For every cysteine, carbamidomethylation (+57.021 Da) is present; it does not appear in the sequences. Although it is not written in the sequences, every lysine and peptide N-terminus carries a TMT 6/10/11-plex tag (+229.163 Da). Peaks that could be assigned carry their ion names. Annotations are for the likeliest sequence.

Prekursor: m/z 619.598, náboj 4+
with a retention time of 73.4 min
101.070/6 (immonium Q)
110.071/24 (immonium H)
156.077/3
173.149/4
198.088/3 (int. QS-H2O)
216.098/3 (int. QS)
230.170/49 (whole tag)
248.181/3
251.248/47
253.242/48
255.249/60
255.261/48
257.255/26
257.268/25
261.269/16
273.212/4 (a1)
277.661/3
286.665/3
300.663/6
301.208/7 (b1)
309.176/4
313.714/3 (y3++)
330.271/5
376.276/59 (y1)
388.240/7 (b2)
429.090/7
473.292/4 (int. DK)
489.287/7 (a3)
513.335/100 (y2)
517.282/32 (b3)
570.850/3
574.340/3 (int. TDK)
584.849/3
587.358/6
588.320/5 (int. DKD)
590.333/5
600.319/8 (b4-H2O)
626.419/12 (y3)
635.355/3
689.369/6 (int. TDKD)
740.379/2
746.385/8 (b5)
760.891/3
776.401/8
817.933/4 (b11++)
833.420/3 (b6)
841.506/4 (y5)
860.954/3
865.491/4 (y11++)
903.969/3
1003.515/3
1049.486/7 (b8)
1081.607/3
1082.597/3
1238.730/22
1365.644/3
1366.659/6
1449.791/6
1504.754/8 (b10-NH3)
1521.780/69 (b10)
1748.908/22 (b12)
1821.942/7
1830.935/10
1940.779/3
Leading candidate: ASETQSTDKDLNTLHK - 99%
PTMs: only the fixed ones | Elemental formula: C97[13C]12H182N25[15N]3O36 | Monoisotopic mass: 2474.3585 Da | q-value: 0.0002 | Protein: Actin-related protein 2/3 complex subunit (A0A3Q2G6Y7) | Position in protein: 317-332 | Species: Cyprinodon variegatus | Precursor neutral mass: 2474.363 Da | Residues whose order the peaks leave open: T4-Q5, T7-D8, K9-D10

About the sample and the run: The sample was obtained from Cyprinodon variegatus. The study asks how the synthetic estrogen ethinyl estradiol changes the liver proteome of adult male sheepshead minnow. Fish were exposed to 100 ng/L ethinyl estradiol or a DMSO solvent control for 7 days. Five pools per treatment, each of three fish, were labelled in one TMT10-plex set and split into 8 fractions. Experimental condition: run type: fraction series; material: liver; sex: male; TMT mix: 5 ethinyl estradiol 100 ng/L pools and 5 solvent control (DMSO) pools; time: 7 days exposure. Digestion: trypsin. The experiment used LTQ Orbitrap Elite as its mass spectrometer.